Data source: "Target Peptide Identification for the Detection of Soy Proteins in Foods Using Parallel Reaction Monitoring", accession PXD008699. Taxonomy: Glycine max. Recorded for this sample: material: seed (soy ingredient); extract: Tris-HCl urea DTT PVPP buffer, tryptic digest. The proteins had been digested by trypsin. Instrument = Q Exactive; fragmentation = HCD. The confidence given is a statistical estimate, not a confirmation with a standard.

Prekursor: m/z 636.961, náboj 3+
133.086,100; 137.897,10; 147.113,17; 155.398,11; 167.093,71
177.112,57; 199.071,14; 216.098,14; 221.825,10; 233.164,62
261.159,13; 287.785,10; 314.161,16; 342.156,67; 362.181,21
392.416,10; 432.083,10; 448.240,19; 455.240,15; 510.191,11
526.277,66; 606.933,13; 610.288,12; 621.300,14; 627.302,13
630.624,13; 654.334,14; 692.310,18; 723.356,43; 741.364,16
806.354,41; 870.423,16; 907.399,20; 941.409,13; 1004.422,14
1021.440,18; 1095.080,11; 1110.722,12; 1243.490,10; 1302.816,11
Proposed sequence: H[Carbamidomethyl]FLAQSFNTNEDTAEK (0.35) or [Carbamidomethyl]-HFLAQSFNTNEDTAEK (0.35)
The peaks do not settle the modification site.
Peak identities (first sequence): [(147.113, "y1 +K"), (448.240, "y4 +TAE"), (692.310, "y6 +ED"), (806.354, "y7 +N"), (907.399, "y8 +T"), (1021.440, "y9 +N"), (342.156, "b2 +H[Carbamidomethyl]F"), (455.240, "b3 +L"), (526.277, "b4 +A"), (654.334, "b5 +Q"), (741.364, "b6 +S"), (1004.422, "y9-NH3"), (723.356, "b6-H2O"), (362.181, "b6-H2O++"), (870.423, "b7-H2O"), (167.093, "a1"), (314.161, "a2"), (216.098, "internal QS"), (233.164, "internal FL-CO"), (261.159, "internal FL")]